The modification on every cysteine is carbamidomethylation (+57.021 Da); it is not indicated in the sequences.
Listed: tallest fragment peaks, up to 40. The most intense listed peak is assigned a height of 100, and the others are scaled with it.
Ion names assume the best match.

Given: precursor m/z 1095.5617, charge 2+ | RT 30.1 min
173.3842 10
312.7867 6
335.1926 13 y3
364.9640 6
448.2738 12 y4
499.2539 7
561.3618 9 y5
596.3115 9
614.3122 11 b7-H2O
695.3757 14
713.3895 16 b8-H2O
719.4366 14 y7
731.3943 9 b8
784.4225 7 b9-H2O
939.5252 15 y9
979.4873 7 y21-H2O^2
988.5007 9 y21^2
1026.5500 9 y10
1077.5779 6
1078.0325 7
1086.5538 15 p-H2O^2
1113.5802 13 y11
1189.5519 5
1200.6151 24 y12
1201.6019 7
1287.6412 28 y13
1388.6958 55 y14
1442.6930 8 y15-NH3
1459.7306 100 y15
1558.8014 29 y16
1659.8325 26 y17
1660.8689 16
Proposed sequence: TISTGATVATSSSSGYGTILTSK
P(correct): 0.99
Calculated mass: 2189.1063 Da | Bonds covered: 14 of 22 | From protein: Lipoprotein with Yx(FWY)xxD motif (FEAC_16380, A0A0D8FTF1) | Protein's organism: Ferrimicrobium acidiphilum | Termini: one end was not made by the enzyme

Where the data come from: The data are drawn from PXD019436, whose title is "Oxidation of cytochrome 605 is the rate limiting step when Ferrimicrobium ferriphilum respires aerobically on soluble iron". Source organism: Ferrimicrobium acidiphilum DSM 19497. Conditions of this sample: strain: DSM 19497; material: cells. Proteins were digested with trypsin. The peptide ions were fragmented by HCD; the mass spectrometer was Orbitrap Fusion.